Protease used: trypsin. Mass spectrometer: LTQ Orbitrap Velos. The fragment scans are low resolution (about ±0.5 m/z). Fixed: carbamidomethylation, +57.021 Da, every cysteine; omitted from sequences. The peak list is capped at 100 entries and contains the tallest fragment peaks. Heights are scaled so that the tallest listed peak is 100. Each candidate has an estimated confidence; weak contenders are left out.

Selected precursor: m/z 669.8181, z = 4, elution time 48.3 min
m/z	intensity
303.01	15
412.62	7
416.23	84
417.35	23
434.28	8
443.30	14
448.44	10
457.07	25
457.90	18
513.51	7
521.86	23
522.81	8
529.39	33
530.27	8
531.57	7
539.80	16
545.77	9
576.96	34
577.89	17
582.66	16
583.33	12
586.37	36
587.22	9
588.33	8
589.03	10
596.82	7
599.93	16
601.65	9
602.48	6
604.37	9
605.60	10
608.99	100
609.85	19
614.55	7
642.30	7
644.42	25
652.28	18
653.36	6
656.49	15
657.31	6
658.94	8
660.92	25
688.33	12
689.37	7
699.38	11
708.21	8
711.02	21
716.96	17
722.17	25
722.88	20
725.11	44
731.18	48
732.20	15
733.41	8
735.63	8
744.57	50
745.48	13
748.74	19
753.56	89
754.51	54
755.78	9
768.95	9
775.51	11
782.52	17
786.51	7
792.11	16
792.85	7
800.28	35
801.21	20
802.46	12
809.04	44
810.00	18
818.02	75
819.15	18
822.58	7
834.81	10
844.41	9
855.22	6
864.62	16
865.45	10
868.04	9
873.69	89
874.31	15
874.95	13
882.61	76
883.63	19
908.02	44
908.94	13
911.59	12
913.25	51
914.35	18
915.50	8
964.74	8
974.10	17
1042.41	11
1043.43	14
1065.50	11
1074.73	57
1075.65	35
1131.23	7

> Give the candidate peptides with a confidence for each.
LMHMADTIEEGTMPKEMSDIIQR [0.99]

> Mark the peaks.
y2 303.01, y3 416.23, y4 529.39, y5 644.42, y10²⁺ 608.99, y12²⁺ 725.11, y13²⁺ 753.56, y14²⁺ 818.02, y15²⁺ 882.61, y22³⁺ 855.22, b6 699.38, b7 800.28, b8 913.25, b9 1042.41, b9²⁺ 521.86, b10²⁺ 586.37, b16²⁺ 908.02, b19²⁺ 1074.73, b20²⁺ 1131.23, y7-H2O 844.41, y6 or b13²⁺ 731.18, y3+i 417.35, y4+i 530.27, b7+i 801.21, b8+i 914.35

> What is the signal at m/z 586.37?
m/z 586.37 is b10²⁺: the first 10 residues (LMHMADTIEE), charge 2+.

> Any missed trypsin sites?
1, after K15.